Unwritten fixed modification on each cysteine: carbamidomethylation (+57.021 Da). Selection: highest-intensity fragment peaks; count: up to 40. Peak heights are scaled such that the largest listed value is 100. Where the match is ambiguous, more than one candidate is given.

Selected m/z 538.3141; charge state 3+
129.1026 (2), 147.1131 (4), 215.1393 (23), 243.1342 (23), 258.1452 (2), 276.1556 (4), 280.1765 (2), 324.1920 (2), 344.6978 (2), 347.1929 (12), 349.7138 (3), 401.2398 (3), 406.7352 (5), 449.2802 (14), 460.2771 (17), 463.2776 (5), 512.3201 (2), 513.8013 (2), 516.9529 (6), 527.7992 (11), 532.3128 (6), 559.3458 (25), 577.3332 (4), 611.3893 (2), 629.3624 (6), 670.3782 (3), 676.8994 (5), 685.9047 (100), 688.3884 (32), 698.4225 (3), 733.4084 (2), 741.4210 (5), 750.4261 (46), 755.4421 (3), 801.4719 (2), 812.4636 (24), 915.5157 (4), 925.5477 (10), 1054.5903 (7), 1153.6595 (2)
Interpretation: LELRVSGGLEVLAEK (firm, 99%)
Calculated mass: 1611.9196 Da | Intensity explained: 94% | Cleavages seen: 14 of 14 | Precursor neutral mass: 1611.920 Da
Explained peaks: 685.9047 = y13²⁺, 750.4261 = y14²⁺, 688.3884 = y6, 559.3458 = y5, 812.4636 = b8, 215.1393 = a2, 243.1342 = b2, 460.2771 = y4, 347.1929 = y3, 527.7992 = b10²⁺, 925.5477 = b9, 1054.5903 = b10, 532.3128 = p-H2O³⁺, 629.3624 = y12²⁺, 463.2776 = b9²⁺, 741.4210 = y14-H2O²⁺, 676.8994 = y13-H2O²⁺, 406.7352 = b8²⁺, 276.1556 = y2, 577.3332 = b11²⁺, 147.1131 = y1, 915.5157 = y9, 755.4421 = b7, 401.2398 = y7²⁺, 670.3782 = y6-H2O, 698.4225 = b6, 349.7138 = b6²⁺, 801.4719 = y7, 280.1765 = y5²⁺, 611.3893 = b5, 129.1026 = y1-H2O, 1153.6595 = b11, 344.6978 = y6²⁺, 258.1452 = y2-H2O, 512.3201 = b4

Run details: Conditions of this sample: run type: standard. Ions fragmented via HCD. The sample consists of synthetic peptides.